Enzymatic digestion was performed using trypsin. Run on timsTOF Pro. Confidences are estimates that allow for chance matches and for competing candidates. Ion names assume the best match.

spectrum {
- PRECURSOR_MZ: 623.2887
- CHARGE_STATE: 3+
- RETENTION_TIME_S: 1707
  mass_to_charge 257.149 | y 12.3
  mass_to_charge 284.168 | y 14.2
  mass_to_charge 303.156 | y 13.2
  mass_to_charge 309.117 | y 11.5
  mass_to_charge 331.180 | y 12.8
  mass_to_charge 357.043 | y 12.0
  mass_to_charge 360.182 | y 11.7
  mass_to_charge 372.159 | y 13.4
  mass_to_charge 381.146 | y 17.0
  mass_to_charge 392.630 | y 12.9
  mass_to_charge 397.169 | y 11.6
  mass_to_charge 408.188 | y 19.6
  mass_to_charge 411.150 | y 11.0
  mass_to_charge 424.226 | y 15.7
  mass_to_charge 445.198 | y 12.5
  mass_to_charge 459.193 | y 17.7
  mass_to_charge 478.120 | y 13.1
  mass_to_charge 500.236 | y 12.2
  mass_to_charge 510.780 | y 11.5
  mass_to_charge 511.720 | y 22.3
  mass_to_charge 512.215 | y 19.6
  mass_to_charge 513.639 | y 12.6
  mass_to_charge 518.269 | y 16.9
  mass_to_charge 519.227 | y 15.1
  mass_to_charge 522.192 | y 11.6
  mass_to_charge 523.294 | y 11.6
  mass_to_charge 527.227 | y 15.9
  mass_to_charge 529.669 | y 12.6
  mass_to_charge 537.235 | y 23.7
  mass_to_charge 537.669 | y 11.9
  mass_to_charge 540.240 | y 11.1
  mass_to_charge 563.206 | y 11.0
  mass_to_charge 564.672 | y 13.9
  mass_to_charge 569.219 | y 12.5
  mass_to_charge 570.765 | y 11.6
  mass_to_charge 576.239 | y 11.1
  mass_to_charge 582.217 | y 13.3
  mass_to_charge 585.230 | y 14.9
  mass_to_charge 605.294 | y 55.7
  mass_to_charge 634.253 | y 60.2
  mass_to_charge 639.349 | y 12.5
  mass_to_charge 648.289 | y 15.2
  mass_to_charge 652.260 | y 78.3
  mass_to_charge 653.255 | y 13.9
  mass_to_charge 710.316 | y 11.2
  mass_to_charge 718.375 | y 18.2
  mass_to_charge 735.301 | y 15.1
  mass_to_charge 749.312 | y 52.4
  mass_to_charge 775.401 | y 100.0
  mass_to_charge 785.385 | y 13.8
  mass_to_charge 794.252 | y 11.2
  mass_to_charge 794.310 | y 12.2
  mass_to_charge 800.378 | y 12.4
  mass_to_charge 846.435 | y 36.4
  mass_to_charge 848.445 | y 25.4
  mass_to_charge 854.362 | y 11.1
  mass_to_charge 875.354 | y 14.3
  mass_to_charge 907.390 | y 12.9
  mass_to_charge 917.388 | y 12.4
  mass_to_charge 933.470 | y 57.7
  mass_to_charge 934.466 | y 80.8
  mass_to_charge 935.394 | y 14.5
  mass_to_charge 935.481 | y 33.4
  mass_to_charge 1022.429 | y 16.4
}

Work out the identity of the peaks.
m/z 284.168: y(2) +HK
m/z 518.269: y(4) +SF
m/z 605.294: y(5) +S
m/z 303.156: y(5) 2+
m/z 718.375: y(6) +L
m/z 775.401: y(7) +G
m/z 846.435: y(8) +A
m/z 933.470: y(9) +S
m/z 537.235: b(5)
m/z 652.260: b(6) +D
m/z 749.312: b(7) +P
m/z 935.394: b(8) +W
m/z 1022.429: b(9) +S
m/z 511.720: b(9) 2+
m/z 519.227: b(5)-H2O
m/z 634.253: b(6)-H2O
m/z 917.388: b(8)-H2O
m/z 459.193: b(8)-H2O 2+
m/z 710.316: b(14)-H2O 2+
m/z 907.390: a(8)
m/z 372.159: int(SFH)
m/z 381.146: int(HQD)

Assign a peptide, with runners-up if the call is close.
EAAHQDPWSAGLSSFHK [very strong, 99%]

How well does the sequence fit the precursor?
Theory gives m/z 623.2956; the error is then -11.0 ppm.

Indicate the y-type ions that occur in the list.
y2, y4, y5, y6, y7, y8 and y9.

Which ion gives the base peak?
At m/z 775.401 the ion is y(7), which denotes the last 7 residues (GLSSFHK), charge 1+.

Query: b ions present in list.
b5, b6, b7, b8 and b9.